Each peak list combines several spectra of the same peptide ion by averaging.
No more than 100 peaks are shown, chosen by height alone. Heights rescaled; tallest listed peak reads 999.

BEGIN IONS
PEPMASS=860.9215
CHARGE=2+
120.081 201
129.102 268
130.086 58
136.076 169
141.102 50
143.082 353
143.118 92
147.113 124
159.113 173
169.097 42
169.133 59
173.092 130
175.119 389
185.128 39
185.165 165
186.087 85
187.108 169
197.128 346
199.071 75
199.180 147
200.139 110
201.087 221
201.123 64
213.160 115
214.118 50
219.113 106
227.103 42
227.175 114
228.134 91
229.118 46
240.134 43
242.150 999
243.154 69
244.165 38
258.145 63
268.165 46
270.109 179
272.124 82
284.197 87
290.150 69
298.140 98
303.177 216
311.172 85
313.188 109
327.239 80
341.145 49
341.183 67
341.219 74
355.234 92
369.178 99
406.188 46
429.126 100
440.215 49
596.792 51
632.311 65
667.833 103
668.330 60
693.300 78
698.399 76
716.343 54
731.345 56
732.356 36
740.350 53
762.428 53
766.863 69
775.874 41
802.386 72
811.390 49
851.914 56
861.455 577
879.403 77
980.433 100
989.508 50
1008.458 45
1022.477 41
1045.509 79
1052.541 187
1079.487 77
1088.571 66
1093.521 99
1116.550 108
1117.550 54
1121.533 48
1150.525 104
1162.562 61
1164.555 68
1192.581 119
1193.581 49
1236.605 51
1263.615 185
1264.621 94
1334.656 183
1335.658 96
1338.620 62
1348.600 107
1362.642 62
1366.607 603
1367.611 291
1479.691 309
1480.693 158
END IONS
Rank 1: AAVLCLAAESVATDCQR
Probability: 99%
Elemental formula: C70H121N21O25S2
Fragment annotation:
175.119  y1
303.177  y2
406.188  y3
693.300  y6
879.403  y8
440.215  y8²⁺
1008.458  y9
1079.487  y10
1150.525  y11
1263.615  y12
632.311  y12²⁺
1366.607  y13
1479.691  y14
740.350  y14²⁺
143.082  b2
242.150  b3
355.234  b4
1348.600  y13-H2O
731.345  y14-H2O²⁺
327.239  a4
851.914  p-H2O²⁺
240.134  int(SVA-H2O)
258.145  int(SVA)
272.124  int(AAE)
284.197  int(AVL)
243.154  b3 isotope
1264.621  y12 isotope
1367.611  y13 isotope
1480.693  y14 isotope

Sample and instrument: The sample comes from Escherichia coli. Fragmentation = HCD.